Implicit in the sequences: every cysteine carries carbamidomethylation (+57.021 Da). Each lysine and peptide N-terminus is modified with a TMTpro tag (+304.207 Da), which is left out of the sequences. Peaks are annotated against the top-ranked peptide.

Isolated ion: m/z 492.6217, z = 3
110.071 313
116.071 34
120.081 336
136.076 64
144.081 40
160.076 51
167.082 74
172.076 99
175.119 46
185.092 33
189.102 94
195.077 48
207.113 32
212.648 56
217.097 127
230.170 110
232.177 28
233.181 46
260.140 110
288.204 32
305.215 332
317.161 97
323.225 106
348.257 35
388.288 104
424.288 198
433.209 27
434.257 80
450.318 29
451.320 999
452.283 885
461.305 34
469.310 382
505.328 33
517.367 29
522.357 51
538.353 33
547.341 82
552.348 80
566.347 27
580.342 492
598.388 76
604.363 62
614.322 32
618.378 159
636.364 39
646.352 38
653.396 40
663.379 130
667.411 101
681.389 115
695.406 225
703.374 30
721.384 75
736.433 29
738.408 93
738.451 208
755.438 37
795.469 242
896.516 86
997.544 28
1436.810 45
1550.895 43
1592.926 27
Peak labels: y1 +K at 451.320, y2 +F at 598.388, y3 +S(-h2o) at 667.411, y4 +A at 738.451, y5 +G at 795.469, y6 +T at 896.516, b1 +F at 452.283, b2 +Q at 580.342, b3 +T at 681.389, b4 +G at 738.408, b3-H2O at 663.379, b4-NH3 at 721.384, a1 at 424.288, a2 at 552.348, a3 at 653.396, S(-h2o)F-CO internal at 189.102, S(-h2o)F internal at 217.097, imm F at 120.081, intact tag at 305.215
Rank 1: FQTGAS(-h2o)FK
Match probability: 90%
Mods: dehydration on S6; Molecular formula: C57[13C]14H108N12[15N]4O17; Monoisotopic mass: 1474.8429 Da; Source protein: Isoform XA of Plasma membrane calcium-transporting ATPase 4 (Atp2b4, Q64542-2); Protein positions: 1110-1117; Neutral mass: 1474.843 Da; Residues the ladder does not order: none

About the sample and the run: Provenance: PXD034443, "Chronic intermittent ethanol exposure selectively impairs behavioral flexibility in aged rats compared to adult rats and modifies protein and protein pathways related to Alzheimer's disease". Organism(s): Rattus norvegicus. Sample details: material: hippocampus; time: young adult (8 weeks old at start); tmt mix: ethanol gavage and water gavage rats; fraction: 4. Digestion of the proteins employed trypsin. The data come from Q Exactive HF.